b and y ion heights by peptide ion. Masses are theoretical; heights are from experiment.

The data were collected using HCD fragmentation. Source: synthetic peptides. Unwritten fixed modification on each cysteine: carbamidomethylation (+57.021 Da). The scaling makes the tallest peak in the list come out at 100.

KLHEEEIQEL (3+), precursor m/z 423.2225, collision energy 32
132.10,85(y1) 242.19,3(b2) 261.14,1(y2) 319.17,8(b5++) 379.25,13(b3)
383.69,55(b6++) 440.23,33(b7++) 504.26,6(b8++) 508.29,9(b4) 637.33,15(b5)
766.37,100(b6) 879.46,37(b7) 1007.52,6(b8)

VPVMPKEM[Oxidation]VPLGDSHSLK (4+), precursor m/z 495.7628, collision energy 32
147.11,18(y1) 197.13,58(b2) 242.65,4(y4++) 260.20,5(y2) 286.16,31(y5++)
296.20,4(b3) 318.51,9(y9+++) 347.23,14(y3) 372.19,6(y7++) 427.24,4(b4)
428.73,4(y8++) 464.74,34(b8++) 477.26,95(y9++) 484.29,7(y4) 514.27,12(b9++)
518.60,9(y14+++) 526.79,4(y10++) 562.28,14(y15+++) 562.80,3(b10++) 571.32,25(y5)
627.66,7(y17+++) 686.35,17(y6) 705.36,5(b13++) 743.37,100(y7) 777.40,34(y14++)
842.92,13(y15++) 856.45,33(y8) 928.46,20(b8) 953.51,93(y9) 1027.53,3(b9)
1553.80,3(y14)

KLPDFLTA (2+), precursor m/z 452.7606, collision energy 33
191.10,100(y2) 242.19,12(b2) 304.19,1(y3) 357.71,1(b6++) 454.27,17(b4)
601.33,50(b5) 663.33,2(y6) 714.42,27(b6) 815.47,3(b7)